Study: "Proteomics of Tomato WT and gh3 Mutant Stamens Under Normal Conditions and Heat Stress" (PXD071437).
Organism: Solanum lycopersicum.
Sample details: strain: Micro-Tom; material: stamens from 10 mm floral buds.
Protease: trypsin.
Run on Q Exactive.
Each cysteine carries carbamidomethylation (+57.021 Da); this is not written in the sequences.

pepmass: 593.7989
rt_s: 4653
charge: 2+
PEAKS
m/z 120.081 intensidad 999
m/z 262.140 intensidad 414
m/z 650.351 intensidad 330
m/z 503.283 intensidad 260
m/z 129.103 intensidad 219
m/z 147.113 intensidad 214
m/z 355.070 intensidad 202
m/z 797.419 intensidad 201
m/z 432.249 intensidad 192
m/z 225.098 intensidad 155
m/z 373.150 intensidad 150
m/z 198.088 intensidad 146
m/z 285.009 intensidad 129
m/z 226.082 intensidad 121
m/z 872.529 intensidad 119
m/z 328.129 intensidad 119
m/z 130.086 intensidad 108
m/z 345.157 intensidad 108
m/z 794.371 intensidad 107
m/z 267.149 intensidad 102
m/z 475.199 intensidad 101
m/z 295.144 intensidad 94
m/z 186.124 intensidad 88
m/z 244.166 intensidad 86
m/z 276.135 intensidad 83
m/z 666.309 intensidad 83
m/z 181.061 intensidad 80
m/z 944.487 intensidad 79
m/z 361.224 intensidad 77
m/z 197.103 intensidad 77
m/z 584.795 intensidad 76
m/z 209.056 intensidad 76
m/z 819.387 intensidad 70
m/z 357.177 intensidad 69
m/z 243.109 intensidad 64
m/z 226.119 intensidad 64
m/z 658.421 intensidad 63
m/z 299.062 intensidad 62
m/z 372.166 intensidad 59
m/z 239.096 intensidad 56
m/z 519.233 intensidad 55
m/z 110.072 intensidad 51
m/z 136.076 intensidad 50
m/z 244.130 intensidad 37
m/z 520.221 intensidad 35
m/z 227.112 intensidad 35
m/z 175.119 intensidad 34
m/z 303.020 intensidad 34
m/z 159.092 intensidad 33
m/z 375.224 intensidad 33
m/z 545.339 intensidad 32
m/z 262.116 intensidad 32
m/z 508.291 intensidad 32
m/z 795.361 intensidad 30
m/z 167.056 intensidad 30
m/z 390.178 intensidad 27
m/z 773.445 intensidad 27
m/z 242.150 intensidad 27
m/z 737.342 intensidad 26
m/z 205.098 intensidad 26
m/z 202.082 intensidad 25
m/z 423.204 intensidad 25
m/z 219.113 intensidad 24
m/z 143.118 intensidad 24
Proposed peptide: QNFFFAGIDK (secure, 99%)
Mods: none; Molecular formula: C57H79N13O15; Calculated mass: 1185.5819 Da; Explained intensity: 65%; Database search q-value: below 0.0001; Protein match: 3-hydroxyacyl-[acyl-carrier-protein] dehydratase (LOC101266461, A0A3Q7ER18); Position in protein: 162-171
Identified fragments: 120.081 is imm F | 129.103 is y1-H2O | 130.086 is y1-NH3 | 147.113 is y1 | 219.113 is int(FA) | 225.098 is b2-H2O | 226.082 is b2-NH3 | 242.150 is int(AGI) | 243.109 is b2 | 244.130 is y2-H2O | 262.140 is y2 | 267.149 is int(FF-CO) | 276.135 is int(FAG) | 295.144 is int(FF) | 357.177 is int(AGID) | 372.166 is b3-H2O | 373.150 is b3-NH3 | 375.224 is y3 | 390.178 is b3 | 423.204 is int(FFAG) | 432.249 is y4 | 503.283 is y5 | 519.233 is b4-H2O | 520.221 is b4-NH3 | 584.795 is precursor-H2O^2+ | 650.351 is y6 | 666.309 is b5-H2O | 737.342 is b6-H2O | 797.419 is y7 | 944.487 is y8